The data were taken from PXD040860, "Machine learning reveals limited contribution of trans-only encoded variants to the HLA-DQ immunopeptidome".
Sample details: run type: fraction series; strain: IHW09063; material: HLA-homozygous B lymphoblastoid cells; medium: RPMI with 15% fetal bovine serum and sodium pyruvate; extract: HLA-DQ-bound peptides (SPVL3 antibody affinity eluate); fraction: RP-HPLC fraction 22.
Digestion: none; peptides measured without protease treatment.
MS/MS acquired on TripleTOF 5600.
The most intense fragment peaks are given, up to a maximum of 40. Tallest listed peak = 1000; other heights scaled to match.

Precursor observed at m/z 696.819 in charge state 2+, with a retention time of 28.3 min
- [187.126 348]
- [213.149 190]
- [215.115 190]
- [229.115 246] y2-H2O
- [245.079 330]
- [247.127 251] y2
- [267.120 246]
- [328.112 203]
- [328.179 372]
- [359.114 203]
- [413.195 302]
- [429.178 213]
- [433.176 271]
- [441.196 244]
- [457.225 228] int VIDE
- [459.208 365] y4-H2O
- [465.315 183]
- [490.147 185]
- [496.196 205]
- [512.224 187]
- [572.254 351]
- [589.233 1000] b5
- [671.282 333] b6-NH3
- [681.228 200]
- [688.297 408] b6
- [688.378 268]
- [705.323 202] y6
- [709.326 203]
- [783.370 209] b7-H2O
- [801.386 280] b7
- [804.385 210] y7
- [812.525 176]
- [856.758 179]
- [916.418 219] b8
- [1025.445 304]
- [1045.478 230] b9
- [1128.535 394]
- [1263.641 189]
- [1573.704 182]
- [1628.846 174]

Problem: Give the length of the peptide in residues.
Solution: Residues: 12.

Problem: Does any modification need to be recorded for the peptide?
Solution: No, none.

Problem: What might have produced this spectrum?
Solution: VDENMVIDETLD (0.99)

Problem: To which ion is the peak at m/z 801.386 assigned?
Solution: The m/z 801.386 peak is b7, meaning the first 7 residues (VDENMVI), charge 1+.